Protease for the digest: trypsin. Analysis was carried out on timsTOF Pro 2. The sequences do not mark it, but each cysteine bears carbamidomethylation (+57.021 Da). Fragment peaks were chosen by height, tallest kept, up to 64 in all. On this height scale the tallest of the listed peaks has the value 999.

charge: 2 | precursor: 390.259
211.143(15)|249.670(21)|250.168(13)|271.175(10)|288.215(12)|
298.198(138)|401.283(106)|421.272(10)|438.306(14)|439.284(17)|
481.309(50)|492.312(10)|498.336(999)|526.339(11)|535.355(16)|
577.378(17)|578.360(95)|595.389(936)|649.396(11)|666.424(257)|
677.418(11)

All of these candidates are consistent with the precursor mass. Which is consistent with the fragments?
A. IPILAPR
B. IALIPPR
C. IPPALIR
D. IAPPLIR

Final answer: D, IAPPLIR. Ion matches (b and y): 2 for A, 3 for B, 4 for C and 7 for D.

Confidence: very high
Assigned peaks: internal-PL at 211.14, y4^2+ at 249.67, y2-NH3 at 271.18, y5^2+ at 298.20, y3 at 401.28, y4-NH3 at 481.31, b5 at 492.31, y4 at 498.34, y5-NH3 at 578.36, y5 at 595.39, y6-NH3 at 649.40, y6 at 666.42